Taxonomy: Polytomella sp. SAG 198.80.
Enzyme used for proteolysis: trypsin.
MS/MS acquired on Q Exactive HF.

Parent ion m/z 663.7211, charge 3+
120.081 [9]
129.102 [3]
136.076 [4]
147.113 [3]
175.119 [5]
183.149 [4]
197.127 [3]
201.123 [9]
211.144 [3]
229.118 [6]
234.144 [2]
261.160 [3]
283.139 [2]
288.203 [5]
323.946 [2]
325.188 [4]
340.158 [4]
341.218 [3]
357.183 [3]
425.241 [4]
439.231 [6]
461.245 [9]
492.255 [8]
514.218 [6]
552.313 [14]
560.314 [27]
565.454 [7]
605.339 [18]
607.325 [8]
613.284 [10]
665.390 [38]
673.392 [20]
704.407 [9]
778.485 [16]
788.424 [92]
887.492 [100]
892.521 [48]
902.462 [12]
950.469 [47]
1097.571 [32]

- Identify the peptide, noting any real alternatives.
  NPQVLLLNPLVDIVSQAR
Match probability: 98%

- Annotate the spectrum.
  {"175.119": "y1", "183.149": "PL-CO internal", "201.123": "DI-CO internal", "211.144": "PL internal", "229.118": "DI internal", "325.188": "PQV internal", "340.158": "b3", "341.218": "QVL internal", "357.183": "y3-NH3", "425.241": "PLVD internal", "439.231": "b4", "461.245": "y4", "552.313": "b5", "560.314": "y5", "665.390": "b6", "673.392": "y6", "778.485": "b7", "788.424": "y7", "887.492": "y8", "892.521": "b8"}

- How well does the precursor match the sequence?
  Using the theoretical m/z of 663.7212, one obtains an error of -0.2 ppm.